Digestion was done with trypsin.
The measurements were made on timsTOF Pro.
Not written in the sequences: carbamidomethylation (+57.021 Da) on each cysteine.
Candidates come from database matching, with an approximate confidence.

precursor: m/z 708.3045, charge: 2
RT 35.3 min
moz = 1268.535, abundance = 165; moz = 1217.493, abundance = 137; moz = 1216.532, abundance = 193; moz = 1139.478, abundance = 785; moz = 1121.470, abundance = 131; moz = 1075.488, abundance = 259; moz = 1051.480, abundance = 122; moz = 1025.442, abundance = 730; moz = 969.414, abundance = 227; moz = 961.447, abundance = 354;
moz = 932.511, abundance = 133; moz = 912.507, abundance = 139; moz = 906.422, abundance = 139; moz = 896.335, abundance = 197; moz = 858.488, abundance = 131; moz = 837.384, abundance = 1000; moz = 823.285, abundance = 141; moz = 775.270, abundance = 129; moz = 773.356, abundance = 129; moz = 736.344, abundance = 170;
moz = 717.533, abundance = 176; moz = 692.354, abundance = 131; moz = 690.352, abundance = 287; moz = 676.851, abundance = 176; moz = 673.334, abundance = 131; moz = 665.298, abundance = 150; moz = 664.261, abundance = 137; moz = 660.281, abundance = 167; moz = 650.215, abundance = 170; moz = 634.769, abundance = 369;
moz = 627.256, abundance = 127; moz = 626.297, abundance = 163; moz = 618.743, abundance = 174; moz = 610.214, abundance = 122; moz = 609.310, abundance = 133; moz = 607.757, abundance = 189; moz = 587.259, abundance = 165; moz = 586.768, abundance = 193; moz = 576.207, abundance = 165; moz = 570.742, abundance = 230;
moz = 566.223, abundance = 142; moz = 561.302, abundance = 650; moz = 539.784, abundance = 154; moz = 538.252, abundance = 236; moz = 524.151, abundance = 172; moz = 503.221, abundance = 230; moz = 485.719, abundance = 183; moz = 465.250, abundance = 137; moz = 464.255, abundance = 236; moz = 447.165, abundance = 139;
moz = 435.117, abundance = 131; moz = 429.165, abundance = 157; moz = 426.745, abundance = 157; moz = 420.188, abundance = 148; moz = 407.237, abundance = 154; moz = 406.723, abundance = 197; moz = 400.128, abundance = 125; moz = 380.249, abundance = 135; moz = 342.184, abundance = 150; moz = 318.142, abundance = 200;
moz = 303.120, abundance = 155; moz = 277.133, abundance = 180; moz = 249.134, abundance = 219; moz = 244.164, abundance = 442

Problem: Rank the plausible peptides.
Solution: FENGMM(+15.99)EPGYPK (98%)

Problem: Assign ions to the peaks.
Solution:
y2 244.16
y3 407.24
y4 464.26
y5 561.30
y11++ 634.77
y6 690.35
y7 837.38
y9-CH4SO 961.45
y9 1025.44
y10-CH4SO 1075.49
y10-H2O 1121.47
y10 1139.48
y11 1268.54

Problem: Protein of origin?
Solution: SMB domain-containing protein (GSONMT00021536001, A0A060Y8S6, Oncorhynchus mykiss), residues 643 to 654 (not unique: other genes encoding it, 3).